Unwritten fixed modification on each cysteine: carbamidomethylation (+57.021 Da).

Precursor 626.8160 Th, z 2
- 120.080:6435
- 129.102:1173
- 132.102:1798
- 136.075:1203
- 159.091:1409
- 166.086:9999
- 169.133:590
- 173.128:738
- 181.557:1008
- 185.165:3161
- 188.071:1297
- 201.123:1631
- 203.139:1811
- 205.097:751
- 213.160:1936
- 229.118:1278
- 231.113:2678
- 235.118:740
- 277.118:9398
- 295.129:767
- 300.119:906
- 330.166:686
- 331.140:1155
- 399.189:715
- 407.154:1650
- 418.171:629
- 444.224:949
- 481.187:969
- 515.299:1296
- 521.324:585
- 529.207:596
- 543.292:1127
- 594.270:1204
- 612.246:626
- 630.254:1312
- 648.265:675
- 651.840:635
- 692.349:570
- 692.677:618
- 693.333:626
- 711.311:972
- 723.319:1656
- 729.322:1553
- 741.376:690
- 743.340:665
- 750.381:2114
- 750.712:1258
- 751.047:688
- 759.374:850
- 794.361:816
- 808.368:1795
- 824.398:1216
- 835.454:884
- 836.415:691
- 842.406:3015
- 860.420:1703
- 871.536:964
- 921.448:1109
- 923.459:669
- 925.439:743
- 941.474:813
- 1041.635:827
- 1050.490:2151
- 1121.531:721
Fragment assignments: y1 +L 132.102, y2 +A 203.139, y8 925.439, b6 693.333, b7 +D 808.368, b8 +I 921.448, b9 +E 1050.490, b10 +A 1121.531
What it could be:
* VDIPHMDIEAL (strong)
Formula: C55H89N13O18S; Theoretical neutral mass: 1251.6169 Da; Precursor mass error: +0.4 ppm; Intensity explained: 11%; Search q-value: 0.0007; Protein: Large ribosomal subunit protein uL1 (RPL10A, P62906); Residues: 80-90; Protein's organism: Homo sapiens; Measured neutral mass: 1251.617 Da; Peptide ends: one end was not made by the enzyme; Residues the ladder does not order: V1-I3, P4-M6

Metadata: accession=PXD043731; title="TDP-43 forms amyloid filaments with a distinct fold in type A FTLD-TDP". The biological source of the sample is Homo sapiens. Peptides were generated by digestion with chymotrypsin. MS instrument: Orbitrap Eclipse | fragmentation: HCD.